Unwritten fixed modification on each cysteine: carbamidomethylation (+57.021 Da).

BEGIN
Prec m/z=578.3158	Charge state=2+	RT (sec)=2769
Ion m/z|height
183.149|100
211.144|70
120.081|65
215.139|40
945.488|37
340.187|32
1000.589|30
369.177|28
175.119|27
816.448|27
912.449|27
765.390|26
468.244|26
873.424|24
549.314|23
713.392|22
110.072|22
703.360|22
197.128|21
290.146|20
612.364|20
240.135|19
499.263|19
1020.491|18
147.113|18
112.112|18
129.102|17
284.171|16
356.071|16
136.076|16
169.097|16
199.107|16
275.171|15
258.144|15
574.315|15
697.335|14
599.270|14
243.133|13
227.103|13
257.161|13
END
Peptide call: [+26.0157]-LAELEDALQK
Assignment confidence: 80%
Alternative assignments: other, 20%
Measured neutral mass: 1154.617 Da
Marked peaks: {"y1": 147.11, "y2": 275.17, "y5": 574.32, "y6": 703.36, "y7": 816.45, "y8": 945.49, "b2": 211.14, "b3": 340.19, "b6": 697.34, "y1-H2O": 129.10, "y2-H2O": 257.16, "y2-NH3": 258.14, "a1": 112.11, "a2": 183.15}

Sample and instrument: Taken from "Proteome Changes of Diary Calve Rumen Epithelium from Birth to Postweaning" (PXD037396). The sample under study is from Bos taurus. The study follows how the rumen epithelium of dairy calves changes in protein make-up from birth to after weaning. Male Holstein calves were sampled at day 0, 30, 60 and 90 of age, five per age. Their rumen epithelium was profiled by label-free shotgun proteomics. Conditions of this sample: strain: Holstein; material: rumen epithelium. Proteins were proteolysed with trypsin. Which instrument and fragmentation? Q Exactive HF and HCD.